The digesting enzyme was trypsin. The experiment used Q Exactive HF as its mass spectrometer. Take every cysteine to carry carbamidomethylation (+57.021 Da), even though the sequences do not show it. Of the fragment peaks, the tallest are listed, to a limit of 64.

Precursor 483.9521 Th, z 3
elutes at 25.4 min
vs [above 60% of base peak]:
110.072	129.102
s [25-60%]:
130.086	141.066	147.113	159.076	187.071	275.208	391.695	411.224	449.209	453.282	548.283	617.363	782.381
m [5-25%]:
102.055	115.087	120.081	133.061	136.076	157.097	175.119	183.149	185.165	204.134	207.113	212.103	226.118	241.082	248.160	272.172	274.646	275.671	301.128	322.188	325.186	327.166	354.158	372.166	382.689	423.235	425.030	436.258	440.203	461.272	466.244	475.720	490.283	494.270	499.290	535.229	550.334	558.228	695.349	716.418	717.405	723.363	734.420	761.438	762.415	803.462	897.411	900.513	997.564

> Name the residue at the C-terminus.
Lysine, i.e. K.

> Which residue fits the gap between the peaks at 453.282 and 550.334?
Delta = 97.052; match: proline (P) (residue mass 97.053).

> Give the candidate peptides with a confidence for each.
KNPLPPSVGVADKK (very high, 99%)

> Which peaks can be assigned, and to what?
y1-H2O at 129.10, y1-NH3 at 130.09, y1 at 147.11, b2-NH3 at 226.12, y2 at 275.21, b5^2 at 275.67, b3-H2O at 322.19, int(NPL) at 325.19, b4-NH3 at 436.26, b4 at 453.28, y4 at 461.27, y10-H2O^2 at 490.28, y10^2 at 499.29, b5 at 550.33, y6 at 617.36, b7 at 734.42, y8 at 803.46, y9 at 900.51, y10 at 997.56

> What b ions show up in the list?
b4, b5 and b7.

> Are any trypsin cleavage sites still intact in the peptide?
2, located after K1 and K13.

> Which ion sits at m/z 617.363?
At m/z 617.363: y6, corresponding to the last 6 residues (GVADKK), charge 1+.

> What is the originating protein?
SERPINE1 mRNA-binding protein 1 (Serbp1, Q9CY58), residues 79 to 92.